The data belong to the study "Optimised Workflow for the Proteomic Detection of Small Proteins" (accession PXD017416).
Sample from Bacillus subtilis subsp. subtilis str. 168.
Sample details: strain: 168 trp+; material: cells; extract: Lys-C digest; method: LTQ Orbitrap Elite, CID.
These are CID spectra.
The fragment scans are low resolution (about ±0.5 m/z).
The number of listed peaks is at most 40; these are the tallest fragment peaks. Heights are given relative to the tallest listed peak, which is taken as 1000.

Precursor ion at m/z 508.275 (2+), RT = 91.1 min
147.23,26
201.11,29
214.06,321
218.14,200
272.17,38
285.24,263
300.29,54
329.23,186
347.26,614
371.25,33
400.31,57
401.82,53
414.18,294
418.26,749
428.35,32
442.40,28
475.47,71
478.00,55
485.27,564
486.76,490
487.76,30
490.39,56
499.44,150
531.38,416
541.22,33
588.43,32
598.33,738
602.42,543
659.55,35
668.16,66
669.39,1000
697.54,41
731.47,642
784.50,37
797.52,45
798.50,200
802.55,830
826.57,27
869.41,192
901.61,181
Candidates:
#1 [+43.0058]-AVAEALAEAK	90%
Formula: C43H74N12O16
Calculated mass: 1014.5346 Da
Explained intensity: 88%
Protein: Phosphoglycerate kinase (pgk, P40924)
Residues: 333-342
Taxon: Bacillus subtilis
Measured neutral mass: 1014.535 Da
Explained peaks:
147.23,26 = y1
201.11,29 = y2-NH3
214.06,321 = b2
218.14,200 = y2
272.17,38 = ?
285.24,263 = b3
300.29,54 = ?
329.23,186 = y3-H2O
347.26,614 = y3
371.25,33 = ?
400.31,57 = y4-H2O
401.82,53 = y8++
414.18,294 = b4
418.26,749 = y4
428.35,32 = ?
442.40,28 = ?
475.47,71 = ?
478.00,55 = ?
485.27,564 = b5
486.76,490 = ?
487.76,30 = ?
490.39,56 = ?
499.44,150 = precursor-H2O++
531.38,416 = y5
541.22,33 = ?
588.43,32 = ?
598.33,738 = b6
602.42,543 = y6
659.55,35 = ?
668.16,66 = ?
669.39,1000 = b7
697.54,41 = ?
731.47,642 = y7
784.50,37 = y8-H2O
797.52,45 = ?
798.50,200 = b8
802.55,830 = y8
826.57,27 = ?
869.41,192 = b9
901.61,181 = y9